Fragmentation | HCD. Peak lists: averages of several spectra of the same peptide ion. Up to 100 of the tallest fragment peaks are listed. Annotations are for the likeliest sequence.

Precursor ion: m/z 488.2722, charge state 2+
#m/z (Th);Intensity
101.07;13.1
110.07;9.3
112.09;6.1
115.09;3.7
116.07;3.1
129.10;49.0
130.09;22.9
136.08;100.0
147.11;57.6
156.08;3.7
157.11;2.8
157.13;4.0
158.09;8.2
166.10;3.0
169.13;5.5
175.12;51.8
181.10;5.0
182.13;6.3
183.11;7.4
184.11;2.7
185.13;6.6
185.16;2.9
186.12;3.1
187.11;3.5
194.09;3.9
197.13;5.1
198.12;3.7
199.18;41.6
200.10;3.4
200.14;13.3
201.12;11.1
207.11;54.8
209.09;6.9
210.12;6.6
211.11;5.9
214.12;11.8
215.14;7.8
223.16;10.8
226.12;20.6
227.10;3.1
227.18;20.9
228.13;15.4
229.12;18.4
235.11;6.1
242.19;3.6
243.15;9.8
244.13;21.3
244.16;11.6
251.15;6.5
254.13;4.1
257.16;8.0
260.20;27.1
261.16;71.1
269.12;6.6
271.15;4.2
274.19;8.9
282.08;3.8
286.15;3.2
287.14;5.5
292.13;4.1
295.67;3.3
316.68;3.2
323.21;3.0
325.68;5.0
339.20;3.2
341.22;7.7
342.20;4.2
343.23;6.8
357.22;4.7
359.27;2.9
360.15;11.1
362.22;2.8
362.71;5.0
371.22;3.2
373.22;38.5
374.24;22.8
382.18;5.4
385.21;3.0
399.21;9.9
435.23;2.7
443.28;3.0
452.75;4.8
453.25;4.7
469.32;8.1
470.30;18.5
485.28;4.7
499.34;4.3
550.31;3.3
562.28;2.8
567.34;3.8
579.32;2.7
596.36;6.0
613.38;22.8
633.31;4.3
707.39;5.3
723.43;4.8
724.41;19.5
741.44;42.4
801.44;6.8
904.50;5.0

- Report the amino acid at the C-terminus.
  Lysine, symbol K.

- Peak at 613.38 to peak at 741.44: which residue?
  The two peaks differ by 128.06; this matches glutamine (Q), residue mass 128.06.

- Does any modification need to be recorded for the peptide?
  No, none.

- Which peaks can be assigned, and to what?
  147.11  y1 +K
343.23  y3 +PV
499.34  y4 +R
613.38  y5 +N
741.44  y6 +Q
371.22  y6²⁺
904.50  y7 +Y
452.75  y7²⁺
235.11  b2 +AY
633.31  b5 +QNR
129.10  y1-H2O
130.09  y1-NH3
596.36  y5-NH3
724.41  y6-NH3
362.71  y6-NH3²⁺
207.11  a2
399.21  internal-QNR
562.28  internal-YQNR
101.07  imm. Q
112.09  imm. R-NH3
136.08  imm. Y
453.25  y7²⁺+i

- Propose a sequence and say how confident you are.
  #1 AYQNRPVK: 99%

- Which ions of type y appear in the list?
  y1, y3, y4, y5, y6 and y7.